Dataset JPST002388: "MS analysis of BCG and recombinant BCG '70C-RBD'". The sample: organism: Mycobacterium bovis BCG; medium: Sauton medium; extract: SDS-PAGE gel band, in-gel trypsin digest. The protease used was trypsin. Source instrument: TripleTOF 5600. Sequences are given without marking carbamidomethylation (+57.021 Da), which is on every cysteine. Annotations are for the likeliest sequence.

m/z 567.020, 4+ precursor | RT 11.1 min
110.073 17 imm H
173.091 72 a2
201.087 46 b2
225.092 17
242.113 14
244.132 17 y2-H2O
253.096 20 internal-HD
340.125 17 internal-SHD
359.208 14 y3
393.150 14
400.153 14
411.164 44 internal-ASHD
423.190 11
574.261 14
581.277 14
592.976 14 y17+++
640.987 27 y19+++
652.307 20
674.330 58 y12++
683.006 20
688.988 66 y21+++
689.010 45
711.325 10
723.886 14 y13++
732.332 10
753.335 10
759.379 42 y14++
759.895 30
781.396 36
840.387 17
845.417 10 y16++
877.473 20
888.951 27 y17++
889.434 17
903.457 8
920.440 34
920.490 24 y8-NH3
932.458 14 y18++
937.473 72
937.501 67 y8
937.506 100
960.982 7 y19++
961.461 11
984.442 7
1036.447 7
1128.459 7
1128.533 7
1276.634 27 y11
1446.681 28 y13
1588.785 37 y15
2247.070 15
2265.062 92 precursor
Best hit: AEGSGSSTAAVASHDPSHTRPSR - 99%
Modifications: none
Elemental formula: C90H145N33O36
Matched intensity: 57%
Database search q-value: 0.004
Measured neutral mass: 2264.051 Da
Order not shown by the fragments: A1-E2, G3-S4, S13-D15, P16-R20, P21-R23